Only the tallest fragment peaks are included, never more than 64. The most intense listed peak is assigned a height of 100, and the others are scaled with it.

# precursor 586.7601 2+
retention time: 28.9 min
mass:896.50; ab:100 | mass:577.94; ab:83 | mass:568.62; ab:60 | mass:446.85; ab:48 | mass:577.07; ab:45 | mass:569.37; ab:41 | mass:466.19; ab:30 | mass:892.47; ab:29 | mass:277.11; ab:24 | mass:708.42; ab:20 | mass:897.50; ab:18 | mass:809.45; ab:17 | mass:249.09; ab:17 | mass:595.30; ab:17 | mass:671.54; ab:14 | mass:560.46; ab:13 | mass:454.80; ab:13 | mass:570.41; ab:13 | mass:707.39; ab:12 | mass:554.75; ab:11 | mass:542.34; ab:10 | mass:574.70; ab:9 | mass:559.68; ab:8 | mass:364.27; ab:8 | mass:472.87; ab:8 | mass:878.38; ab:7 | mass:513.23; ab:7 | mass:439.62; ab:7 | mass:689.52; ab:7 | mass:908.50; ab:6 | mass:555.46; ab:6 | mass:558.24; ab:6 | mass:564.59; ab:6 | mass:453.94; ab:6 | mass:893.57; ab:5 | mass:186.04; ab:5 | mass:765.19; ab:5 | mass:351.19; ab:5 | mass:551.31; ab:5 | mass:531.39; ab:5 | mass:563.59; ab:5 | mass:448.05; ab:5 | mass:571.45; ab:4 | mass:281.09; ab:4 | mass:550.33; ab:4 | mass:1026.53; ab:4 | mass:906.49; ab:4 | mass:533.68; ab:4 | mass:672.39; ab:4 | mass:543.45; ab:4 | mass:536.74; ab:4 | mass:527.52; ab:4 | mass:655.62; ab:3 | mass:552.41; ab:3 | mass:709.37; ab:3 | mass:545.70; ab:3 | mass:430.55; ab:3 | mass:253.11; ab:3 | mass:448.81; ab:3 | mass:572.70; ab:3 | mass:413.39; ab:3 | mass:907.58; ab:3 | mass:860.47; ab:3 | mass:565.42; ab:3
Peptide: FESTLEN(+0.98)GM(+15.99)K (99%)
Formula: C49H77N11O20S | Calculated mass: 1171.5067 Da | Precursor error: -0.9 ppm | Share of listed intensity explained: 45% | Backbone bonds with an ion: 7 of 9 | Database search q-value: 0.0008 | From protein: Alanine--tRNA ligase (alaS, A0A1M5ZIY5) | Protein positions: 363-372 | Organism: Butyrivibrio fibrisolvens | Residues the ladder does not order: F1-E2, G8-M9
Annotated peaks: y8 896.50 | prec-H2O 2+ 577.94 | y4 466.19 | b2 277.11 | y6 708.42 | y8 isotope 897.50 | y7 809.45 | a2 249.09 | y5 595.30 | b5-H2O 560.46 | b6 707.39 | b3 364.27 | y8-H2O 878.38 | y3 351.19 | a5 550.33 | b9 1026.53 | y6 isotope 709.37

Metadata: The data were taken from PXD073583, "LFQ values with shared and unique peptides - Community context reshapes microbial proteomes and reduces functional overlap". Experimental condition: medium: YCFA medium. The protease used was trypsin. Fragmentation technique: CID. Expect fragment mass errors of up to 0.5 m/z.